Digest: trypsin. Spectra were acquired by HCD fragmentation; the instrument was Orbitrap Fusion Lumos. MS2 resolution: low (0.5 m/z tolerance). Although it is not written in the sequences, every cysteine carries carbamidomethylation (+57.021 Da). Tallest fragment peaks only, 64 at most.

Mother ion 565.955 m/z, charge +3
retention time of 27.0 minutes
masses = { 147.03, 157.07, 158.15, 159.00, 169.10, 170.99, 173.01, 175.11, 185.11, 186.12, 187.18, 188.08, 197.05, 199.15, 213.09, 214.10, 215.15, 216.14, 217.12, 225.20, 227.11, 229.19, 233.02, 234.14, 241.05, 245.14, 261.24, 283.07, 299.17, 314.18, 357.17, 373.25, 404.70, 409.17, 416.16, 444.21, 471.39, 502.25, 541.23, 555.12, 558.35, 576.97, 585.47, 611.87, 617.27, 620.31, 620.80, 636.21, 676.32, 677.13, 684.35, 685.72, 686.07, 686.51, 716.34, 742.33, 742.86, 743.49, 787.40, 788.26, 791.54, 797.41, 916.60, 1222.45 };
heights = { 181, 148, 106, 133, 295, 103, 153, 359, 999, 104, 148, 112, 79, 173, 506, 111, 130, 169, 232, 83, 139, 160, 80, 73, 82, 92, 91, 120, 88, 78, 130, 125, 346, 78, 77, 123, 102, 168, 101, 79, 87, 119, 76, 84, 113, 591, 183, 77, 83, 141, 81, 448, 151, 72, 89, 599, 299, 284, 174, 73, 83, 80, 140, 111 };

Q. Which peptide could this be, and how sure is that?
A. {"LVLMSATGDNERFSR": "99%"}

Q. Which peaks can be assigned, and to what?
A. 157.07 [y1-H2O] | 175.11 [y1] | 185.11 [a2] | 213.09 [b2] | 245.14 [y2-NH3] | 404.70 [y6^2] | 409.17 [y3] | 502.25 [b10^2] | 541.23 [y9^2] | 576.97 [y10^2] | 620.31 [y11^2] | 676.32 [y5-H2O] | 685.72 [y12^2] | 716.34 [b7] | 742.33 [y13^2]

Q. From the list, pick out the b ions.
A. b2, b7 and b10.